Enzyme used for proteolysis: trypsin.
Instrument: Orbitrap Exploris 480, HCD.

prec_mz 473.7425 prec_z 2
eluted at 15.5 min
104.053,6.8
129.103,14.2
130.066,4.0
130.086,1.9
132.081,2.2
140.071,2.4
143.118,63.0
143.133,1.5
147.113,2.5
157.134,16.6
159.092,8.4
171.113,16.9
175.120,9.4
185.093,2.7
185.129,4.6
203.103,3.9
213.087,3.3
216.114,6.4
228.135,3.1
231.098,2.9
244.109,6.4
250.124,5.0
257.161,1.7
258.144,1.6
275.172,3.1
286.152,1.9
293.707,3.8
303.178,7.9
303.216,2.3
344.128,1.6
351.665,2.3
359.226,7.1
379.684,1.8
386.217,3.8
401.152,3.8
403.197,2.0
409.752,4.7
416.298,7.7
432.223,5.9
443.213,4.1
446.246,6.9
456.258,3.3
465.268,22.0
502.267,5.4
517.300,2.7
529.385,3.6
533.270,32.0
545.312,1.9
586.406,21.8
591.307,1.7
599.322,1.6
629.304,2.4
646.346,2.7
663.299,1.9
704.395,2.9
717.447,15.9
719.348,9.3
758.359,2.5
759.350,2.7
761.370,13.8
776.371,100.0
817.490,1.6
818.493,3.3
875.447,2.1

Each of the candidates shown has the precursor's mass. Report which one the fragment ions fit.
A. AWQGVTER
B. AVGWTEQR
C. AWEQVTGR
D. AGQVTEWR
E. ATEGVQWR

B, which is AVGWTEQR.

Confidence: high, 99%
Fragment assignments:
y1: 175.12
y2: 303.18
y3: 432.22
y4: 533.27
y5: 719.35
y6: 776.37
y7: 875.45
b2: 171.11
b3: 228.14
y2-NH3: 286.15
y5-NH3++: 351.67
y6-H2O: 758.36
y6-NH3: 759.35
y6-H2O++: 379.68
a2: 143.12
int(GW-CO): 216.11
int(GW): 244.11
immonium W: 159.09
Looks chimeric with: ETMGLLKR/2 at m/z 474.27, with b2 231.10, y2 303.22, y3 416.30, y4 529.39, y5 586.41, y6 717.45, y7 818.49